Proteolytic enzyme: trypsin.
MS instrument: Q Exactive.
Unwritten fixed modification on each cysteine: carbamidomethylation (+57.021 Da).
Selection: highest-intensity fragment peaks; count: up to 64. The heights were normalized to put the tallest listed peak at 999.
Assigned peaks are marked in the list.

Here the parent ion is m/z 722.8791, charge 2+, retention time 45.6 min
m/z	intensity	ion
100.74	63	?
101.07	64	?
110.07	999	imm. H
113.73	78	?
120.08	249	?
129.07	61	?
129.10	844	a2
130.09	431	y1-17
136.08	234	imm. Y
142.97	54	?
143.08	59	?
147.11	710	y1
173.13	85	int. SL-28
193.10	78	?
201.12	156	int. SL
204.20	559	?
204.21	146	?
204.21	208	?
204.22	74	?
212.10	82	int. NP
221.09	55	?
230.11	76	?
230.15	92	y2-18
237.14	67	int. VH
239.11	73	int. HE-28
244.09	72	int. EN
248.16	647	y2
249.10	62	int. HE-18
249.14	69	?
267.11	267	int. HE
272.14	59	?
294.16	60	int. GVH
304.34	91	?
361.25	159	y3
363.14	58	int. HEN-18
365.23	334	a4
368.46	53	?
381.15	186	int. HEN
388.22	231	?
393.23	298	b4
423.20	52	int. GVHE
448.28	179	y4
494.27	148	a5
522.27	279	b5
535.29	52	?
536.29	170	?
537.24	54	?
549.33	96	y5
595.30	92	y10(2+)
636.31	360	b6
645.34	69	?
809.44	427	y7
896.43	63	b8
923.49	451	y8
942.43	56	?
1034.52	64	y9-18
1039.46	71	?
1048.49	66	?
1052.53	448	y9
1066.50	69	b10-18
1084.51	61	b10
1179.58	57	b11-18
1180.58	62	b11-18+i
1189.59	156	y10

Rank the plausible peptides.
VGVHENPYTSLTK
Confidence in the match: almost certain, 99%

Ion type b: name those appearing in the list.
b4, b5, b6, b8 and b10.

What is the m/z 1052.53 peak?
m/z 1052.53 corresponds to y9, i.e. the last 9 residues (ENPYTSLTK), charge 1+.

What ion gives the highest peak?
That peak, m/z 110.07, is imm. H: the immonium ion of histidine.